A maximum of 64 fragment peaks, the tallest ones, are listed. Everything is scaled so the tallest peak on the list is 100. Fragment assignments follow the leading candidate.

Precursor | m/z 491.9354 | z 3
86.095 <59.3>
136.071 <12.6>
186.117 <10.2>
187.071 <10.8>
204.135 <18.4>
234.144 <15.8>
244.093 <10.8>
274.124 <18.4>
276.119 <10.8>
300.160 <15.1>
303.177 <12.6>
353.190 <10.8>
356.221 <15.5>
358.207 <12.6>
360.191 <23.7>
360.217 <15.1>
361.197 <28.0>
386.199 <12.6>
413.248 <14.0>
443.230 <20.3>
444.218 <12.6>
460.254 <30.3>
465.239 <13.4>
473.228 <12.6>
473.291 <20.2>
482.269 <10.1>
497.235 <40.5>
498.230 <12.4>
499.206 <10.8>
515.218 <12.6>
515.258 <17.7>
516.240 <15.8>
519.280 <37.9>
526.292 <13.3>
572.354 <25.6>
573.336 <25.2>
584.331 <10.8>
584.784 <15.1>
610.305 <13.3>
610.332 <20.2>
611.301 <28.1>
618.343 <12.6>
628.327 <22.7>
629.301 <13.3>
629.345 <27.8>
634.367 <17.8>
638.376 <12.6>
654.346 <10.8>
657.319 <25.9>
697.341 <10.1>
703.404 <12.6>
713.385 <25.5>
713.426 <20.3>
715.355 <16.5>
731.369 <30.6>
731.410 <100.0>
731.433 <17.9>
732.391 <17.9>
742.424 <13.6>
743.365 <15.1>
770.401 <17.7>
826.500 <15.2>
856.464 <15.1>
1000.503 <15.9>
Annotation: 234.144 = y2 +SK, 519.280 = y5 +GVE, 618.343 = y6 +V, 732.391 = y7 +N, 274.124 = b2 +LC[+57.0215], 516.240 = b4 +LE, 629.345 = b5 +L, 742.424 = b6 +L, 856.464 = b7 +N, 715.355 = y7-NH3, 498.230 = b4-H2O, 356.221 = int. LEL, 86.095 = imm(L/I)
Best hit: LC[+57.0215]LELLNVGVESK 0.99
Calculated mass: 1472.7909 Da; Precursor error: -4.4 ppm; Matched intensity: 23%; From protein: Eukaryotic translation initiation factor 4 gamma 2 (EIF4G2, P78344); Species: Homo sapiens; Observed mass: 1472.784 Da; Order taken from the database: L1-C2, L3-E4, G9-E11, S12-K13

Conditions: Sample organism: Homo sapiens. Sample details: strain: 414C2 induced pluripotent stem cell line; material: cells. enzyme=trypsin. The instrument in this experiment was TripleTOF 5600.